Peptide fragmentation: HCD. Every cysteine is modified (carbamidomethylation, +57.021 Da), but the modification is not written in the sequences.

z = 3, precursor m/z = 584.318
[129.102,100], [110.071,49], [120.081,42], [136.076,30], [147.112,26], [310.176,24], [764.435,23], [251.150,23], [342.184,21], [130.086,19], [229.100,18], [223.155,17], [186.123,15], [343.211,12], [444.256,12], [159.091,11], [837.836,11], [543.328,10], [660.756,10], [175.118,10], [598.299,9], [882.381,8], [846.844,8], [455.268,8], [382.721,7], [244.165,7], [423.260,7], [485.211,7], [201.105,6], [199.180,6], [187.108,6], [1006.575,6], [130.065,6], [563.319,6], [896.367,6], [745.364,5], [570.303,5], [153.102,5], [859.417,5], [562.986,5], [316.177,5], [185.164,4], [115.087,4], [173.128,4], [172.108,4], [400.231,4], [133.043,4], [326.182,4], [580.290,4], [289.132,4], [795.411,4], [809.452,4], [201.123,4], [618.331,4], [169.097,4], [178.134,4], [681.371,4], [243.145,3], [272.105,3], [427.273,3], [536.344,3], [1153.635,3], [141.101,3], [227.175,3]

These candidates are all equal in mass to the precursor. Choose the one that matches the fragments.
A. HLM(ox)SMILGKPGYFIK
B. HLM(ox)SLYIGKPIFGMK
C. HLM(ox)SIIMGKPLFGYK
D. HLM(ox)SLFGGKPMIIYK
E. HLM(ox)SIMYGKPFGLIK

The answer is HLM(ox)SLFGGKPMIIYK, option D. Matched b and y ions stand at 4 for A, 5 for B, 7 for C, 13 for D and 5 for E.

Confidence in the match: 99%
Fragment ions:
147.112: y1
310.176: y2
423.260: y3
536.344: y4
764.435: y6
382.721: y6++
1006.575: y9
1153.635: y10
251.150: b2
485.211: b4
598.299: b5
745.364: b6
859.417: b8
129.102: y1-H2O
130.086: y1-NH3
580.290: b5-H2O
681.371: b6-CH4SO
795.411: b8-CH4SO
223.155: a2
570.303: a5
562.986: precursor-CH4SO+++
173.128: SL-CO internal
186.123: GK internal
199.180: II-CO internal
201.105: PM-CO internal
201.123: SL internal
227.175: II internal
229.100: PM internal
243.145: GGK internal
342.184: PMI internal
455.268: PMII internal
618.331: PMIIY internal
110.071: immonium H
120.081: immonium F
136.076: immonium Y
563.319: precursor-CH4SO+++ M+1